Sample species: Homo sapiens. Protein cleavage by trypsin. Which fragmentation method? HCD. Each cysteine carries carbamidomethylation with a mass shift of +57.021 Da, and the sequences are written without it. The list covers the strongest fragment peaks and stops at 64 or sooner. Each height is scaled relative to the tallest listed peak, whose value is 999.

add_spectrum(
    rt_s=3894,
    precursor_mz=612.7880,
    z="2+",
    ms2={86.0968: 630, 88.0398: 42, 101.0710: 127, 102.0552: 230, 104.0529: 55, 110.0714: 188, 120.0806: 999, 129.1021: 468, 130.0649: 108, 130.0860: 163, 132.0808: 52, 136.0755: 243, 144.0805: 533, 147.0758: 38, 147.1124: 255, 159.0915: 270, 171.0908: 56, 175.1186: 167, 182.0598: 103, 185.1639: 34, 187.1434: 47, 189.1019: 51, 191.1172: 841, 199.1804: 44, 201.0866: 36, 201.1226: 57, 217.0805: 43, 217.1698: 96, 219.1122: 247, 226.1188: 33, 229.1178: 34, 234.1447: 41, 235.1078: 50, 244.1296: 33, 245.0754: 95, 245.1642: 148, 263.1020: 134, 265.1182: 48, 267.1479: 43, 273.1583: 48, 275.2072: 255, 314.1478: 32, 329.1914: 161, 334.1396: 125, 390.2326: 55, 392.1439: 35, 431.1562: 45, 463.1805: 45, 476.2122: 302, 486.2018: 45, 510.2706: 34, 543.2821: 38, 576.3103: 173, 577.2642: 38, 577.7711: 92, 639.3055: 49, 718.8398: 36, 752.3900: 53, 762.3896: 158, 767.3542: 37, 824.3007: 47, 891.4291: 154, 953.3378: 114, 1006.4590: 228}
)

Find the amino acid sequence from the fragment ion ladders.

A neutral mass of 1223.561 Da follows from the precursor at m/z 612.7880 with charge 2+.

The y series goes from the C-terminus, and its starting value is water plus a proton (19.018):
y1 147.1124: +128.0946 = K
y2 275.2072: +128.0948 = K
y3 390.2326: +115.0254 = D
y4 576.3103: +186.0777 = W
y5 762.3896: +186.0793 = W
y6 891.4291: +129.0395 = E
y7 1006.4590: +115.0299 = D
Between the last y ion and the whole peptide (MH+): 218.11 = a gap (could be A + F, in either order)

Here is the b series, read from the N-terminus and starting from a proton (1.007):
b2 219.1122: +218.1049 = a gap (could be A + F, in either order)
b3 334.1396: +115.0274 = D
b4 463.1805: +129.0409 = E

So far the sequence reads {218.1049}DEWWDKK, with masses in place of the unread parts.

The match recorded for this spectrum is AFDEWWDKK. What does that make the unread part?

Gap 218.1049 -> AF (218.106)
The peptide's calculated mass is 1223.561 Da.

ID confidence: confident, 99%
Peak labels:
immonium F 120.0806
a2 191.1172
y1-H2O 129.1021
immonium W 159.0915
y2 275.2072
y1 147.1124
b2 219.1122
immonium E 102.0552
y7 1006.4590
y4 576.3103
y1-NH3 130.0860
y5 762.3896
y6 891.4291
int. FD 263.1020
b3 334.1396
int. DE 245.0754
y3 390.2326
int. FD-CO 235.1078
b4 463.1805
int. DEW 431.1562
int. DE-CO 217.0805
immonium D 88.0398
y8 2+ 577.2642
int. FDE 392.1439
int. DK 244.1296